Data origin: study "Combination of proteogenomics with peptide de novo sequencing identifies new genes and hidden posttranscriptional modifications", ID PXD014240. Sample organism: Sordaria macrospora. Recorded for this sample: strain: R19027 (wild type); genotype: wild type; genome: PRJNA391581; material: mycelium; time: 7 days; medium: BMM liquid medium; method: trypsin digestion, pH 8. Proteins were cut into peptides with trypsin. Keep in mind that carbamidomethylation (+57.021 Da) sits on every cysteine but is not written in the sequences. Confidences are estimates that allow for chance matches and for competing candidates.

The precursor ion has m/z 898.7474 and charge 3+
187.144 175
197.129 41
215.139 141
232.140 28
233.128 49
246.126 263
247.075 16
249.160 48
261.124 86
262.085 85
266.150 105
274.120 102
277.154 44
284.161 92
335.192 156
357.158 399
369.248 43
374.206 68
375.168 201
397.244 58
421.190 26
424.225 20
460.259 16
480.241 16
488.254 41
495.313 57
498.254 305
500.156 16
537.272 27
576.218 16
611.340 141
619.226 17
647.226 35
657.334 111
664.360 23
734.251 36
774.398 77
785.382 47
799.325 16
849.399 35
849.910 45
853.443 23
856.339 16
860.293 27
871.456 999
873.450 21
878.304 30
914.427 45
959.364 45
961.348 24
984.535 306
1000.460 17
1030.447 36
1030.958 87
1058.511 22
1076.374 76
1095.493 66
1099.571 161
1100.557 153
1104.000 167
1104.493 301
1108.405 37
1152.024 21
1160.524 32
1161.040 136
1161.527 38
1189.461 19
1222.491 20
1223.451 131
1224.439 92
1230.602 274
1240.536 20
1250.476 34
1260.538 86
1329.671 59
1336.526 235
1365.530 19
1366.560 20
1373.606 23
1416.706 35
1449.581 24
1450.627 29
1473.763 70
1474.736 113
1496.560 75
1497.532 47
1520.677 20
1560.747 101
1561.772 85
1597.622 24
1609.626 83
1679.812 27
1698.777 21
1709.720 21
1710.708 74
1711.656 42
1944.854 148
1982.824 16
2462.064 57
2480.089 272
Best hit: LTCIFDSCHSGSVMDLPYIYSTK
Est. probability: 99%
Elemental formula: C118H180N28O38S3
Calculated mass: 2693.2175 Da
Precursor mass error: +1.0 ppm
Explained intensity: 69%
Protein's organism: Sordaria macrospora
Neutral mass: 2693.220 Da
Order not fixed by the main ion series: L1-T2, S7-C8, S10-G11, S21-K23
Annotated peaks: {"871.456": "y(7)", "357.158": "b(3)-H2O", "984.535": "y(8)", "498.254": "y(4)", "1104.493": "y(19)++ isotope", "1230.602": "y(10)", "2480.089": "y(21)", "246.126": "int(CI-CO)", "375.168": "b(3)", "187.144": "a(2)", "1104.000": "y(19)++", "1099.571": "y(9)", "335.192": "y(3)", "1944.854": "y(17)", "611.340": "y(5)", "215.139": "b(2)", "274.120": "int(CI)", "1560.747": "y(14)", "1030.958": "y(18)++ isotope", "1260.538": "b(11)-H2O", "261.124": "int(PY)", "262.085": "int(TC)", "774.398": "y(6)", "1710.708": "b(15)", "374.206": "int(LPY)", "1095.493": "y(19)-NH3++", "1329.671": "y(11)", "2462.064": "y(21)-H2O", "233.128": "int(PY-CO)", "249.160": "int(YI-CO)", "277.154": "int(YI)", "488.254": "b(4)", "197.129": "b(2)-H2O", "1030.447": "y(18)++", "1416.706": "y(12)", "849.399": "y(15)++", "1160.524": "y(20)++", "1679.812": "y(15)-H2O", "537.272": "int(PYIY)", "421.190": "int(CIF)", "853.443": "y(7)-H2O", "1152.024": "y(20)-NH3++", "1240.536": "y(21)++", "1365.530": "b(12)", "460.259": "a(4)", "247.075": "int(MD)", "500.156": "int(DSCH)", "480.241": "y(4)-H2O"}